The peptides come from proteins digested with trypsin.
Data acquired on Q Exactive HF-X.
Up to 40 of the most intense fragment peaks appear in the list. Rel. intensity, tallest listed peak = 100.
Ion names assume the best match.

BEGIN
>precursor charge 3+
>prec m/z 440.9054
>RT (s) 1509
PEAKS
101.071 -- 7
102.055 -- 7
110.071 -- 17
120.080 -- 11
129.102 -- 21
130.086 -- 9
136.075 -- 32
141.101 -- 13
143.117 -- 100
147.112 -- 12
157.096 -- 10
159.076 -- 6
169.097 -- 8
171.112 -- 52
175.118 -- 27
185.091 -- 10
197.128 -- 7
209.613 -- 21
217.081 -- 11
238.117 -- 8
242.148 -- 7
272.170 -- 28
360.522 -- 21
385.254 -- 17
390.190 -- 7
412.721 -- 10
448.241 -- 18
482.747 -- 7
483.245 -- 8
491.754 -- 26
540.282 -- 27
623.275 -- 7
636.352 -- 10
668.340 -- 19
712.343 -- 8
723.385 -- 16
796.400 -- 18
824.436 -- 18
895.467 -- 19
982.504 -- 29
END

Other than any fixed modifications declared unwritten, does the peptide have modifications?
Nope.

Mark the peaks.
110.07  Imm-H
141.10  internal-AP-CO
143.12  a2+
157.10  internal-PS-CO
159.08  internal-SA
169.10  internal-AP
171.11  b2+
175.12  y1+
185.09  internal-PS
242.15  b3+
272.17  y2+
360.52  y10+++
385.25  y3+
412.72  y7++
448.24  y8++
482.75  y9-H2O++
483.25  y9-NH3++
491.75  y9++
540.28  y10++
636.35  y5+
723.39  y6+
824.44  y7+
895.47  y8+
982.50  y9+

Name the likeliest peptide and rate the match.
#1 GIAPSATSNHLPR | 0.99